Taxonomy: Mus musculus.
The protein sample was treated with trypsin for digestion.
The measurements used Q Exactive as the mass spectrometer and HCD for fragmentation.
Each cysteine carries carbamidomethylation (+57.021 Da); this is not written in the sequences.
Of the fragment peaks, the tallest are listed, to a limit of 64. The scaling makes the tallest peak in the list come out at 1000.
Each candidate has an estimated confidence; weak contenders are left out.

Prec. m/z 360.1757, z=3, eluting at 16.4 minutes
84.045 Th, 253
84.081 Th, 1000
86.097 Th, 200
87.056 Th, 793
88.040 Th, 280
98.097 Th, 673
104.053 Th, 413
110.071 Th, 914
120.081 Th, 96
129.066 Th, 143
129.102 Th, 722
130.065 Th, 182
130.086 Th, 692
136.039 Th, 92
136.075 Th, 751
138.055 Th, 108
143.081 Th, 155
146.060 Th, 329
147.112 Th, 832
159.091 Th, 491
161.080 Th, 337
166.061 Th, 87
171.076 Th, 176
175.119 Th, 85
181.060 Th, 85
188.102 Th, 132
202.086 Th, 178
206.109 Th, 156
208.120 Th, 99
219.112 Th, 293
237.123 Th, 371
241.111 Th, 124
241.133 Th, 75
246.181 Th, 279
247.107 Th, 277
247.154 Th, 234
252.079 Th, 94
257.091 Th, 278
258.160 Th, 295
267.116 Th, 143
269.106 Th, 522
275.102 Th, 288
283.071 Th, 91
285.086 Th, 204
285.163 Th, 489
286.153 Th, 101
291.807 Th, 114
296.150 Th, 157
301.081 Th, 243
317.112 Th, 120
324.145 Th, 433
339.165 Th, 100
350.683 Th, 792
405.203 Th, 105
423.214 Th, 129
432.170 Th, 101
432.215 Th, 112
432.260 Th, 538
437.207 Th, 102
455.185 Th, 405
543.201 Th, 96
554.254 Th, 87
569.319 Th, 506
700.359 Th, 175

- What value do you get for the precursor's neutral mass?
  Using (m/z − 1.00728) × 3, the mass is 1077.505 Da.

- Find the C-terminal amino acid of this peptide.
  Lysine, i.e. K.

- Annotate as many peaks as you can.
  147.112	y1
246.181	y2
432.260	y3
569.319	y4
285.163	y4^2
700.359	y5
350.683	y5^2
432.215	y6^2
129.102	y1-H2O
130.086	y1-NH3
208.120	y3-NH3^2
87.056	a1
188.102	a2
241.111	internal MH-CO
258.160	internal WV-CO
269.106	internal MH
286.153	internal WV
296.150	internal HW-CO
324.145	internal HW
423.214	internal HWV
432.170	internal YMH
455.185	internal MHW
554.254	internal MHWV
84.081	immonium K-NH3
104.053	immonium M
110.071	immonium H
136.075	immonium Y
159.091	immonium W

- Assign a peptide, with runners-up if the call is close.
  NTYMHWVK - 0.99

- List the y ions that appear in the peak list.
  y1, y2, y3, y4, y5 and y6.